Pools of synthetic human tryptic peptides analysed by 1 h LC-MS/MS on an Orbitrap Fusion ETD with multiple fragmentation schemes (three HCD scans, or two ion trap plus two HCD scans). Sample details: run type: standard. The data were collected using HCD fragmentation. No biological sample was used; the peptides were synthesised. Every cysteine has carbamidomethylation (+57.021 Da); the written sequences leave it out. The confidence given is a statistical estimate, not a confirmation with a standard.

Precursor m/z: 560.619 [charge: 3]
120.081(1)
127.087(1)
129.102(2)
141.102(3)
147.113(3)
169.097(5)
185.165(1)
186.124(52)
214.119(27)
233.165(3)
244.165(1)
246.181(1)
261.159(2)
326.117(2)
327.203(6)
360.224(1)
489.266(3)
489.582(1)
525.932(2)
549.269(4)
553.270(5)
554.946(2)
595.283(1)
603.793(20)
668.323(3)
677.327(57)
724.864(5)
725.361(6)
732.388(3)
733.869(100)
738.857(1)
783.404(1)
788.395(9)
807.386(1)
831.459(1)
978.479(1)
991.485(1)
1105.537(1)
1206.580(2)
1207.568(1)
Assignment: NVIFTNCVKDENVK
Confidence: 0.99
Runners-up: none
Modifications: only the fixed ones; Molecular formula: C72H118N20O24S; Monoisotopic mass: 1678.8349 Da; Precursor neutral mass: 1678.835 Da; Residues whose order the peaks leave open: K9-D10
Fragment annotation:
- Imm-F, 120.081
- y1-H2O, 129.102
- y1, 147.113
- a2, 186.124
- b2, 214.119
- int. IF-CO, 233.165
- y2, 246.181
- int. IF, 261.159
- b3, 327.203
- y3, 360.224
- y4, 489.266
- y12+++, 489.582
- y9++, 553.270
- parent-NH3+++, 554.946
- y10-NH3++, 595.283
- y10++, 603.793
- y11-H2O++, 668.323
- y11++, 677.327
- y12-H2O++, 724.864
- y12-NH3++, 725.361
- y6, 732.388
- y12++, 733.869
- y13++, 783.404
- y7, 831.459
- y8, 991.485
- y9, 1105.537
- y10, 1206.580